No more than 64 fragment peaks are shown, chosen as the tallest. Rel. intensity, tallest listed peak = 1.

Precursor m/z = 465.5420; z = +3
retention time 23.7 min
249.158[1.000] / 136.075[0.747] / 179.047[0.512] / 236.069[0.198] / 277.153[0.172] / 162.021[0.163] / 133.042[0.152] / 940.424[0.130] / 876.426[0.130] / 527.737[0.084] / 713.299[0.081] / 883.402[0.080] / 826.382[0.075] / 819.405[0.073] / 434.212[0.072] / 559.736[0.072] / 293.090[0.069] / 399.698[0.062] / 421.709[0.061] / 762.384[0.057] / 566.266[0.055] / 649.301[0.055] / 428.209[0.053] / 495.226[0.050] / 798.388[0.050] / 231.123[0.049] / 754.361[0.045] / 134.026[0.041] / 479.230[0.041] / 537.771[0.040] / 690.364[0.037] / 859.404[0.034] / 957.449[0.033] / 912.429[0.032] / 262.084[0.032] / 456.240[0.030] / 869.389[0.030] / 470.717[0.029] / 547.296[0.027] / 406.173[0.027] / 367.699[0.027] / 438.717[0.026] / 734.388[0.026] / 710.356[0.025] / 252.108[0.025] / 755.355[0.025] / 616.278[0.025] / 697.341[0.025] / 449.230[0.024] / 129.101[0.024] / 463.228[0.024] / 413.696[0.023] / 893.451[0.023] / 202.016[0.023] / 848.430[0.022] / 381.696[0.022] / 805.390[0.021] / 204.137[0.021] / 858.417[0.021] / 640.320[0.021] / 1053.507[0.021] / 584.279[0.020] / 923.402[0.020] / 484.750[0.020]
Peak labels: Imm-C(cam) 133.042, Imm-Y 136.075, y1 179.047, y2 236.069, a2 249.158, internal HN 252.108, internal NM(ox) 262.084, b2 277.153, y3 293.090, y4 406.173, b7++ 421.709, b8++ 495.226, y10-CH4SO++ 527.737, y10++ 559.736, y11-CH4SO++ 584.279, y11++ 616.278, b6-H2O 710.356
Peptide call: YIADKHNM(ox)LGGC(cam), probability 99%
Modified residues: oxidation on M8 and carbamidomethylation on C12; Chemical formula: C58H91N17O19S2; Monoisotopic mass: 1393.6119 Da; Precursor error: -5.5 ppm; Explained intensity: 61%; Organism: Schistosoma japonicum; Precursor neutral mass: 1393.604 Da; Peptide ends: one end was not made by the enzyme; Order not fixed by the main ion series: A3-N7

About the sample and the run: Sample source (organism): Mus musculus. The sample: material: neutrophils; treatment: fMLP; bait GST-Rac1-G15A; extract: GST-Rac1-G15A pull-down, high-pH reversed-phase fractions. Enzymatic digestion was performed using trypsin. Mass spectrometer Orbitrap Fusion Lumos, fragmentation HCD.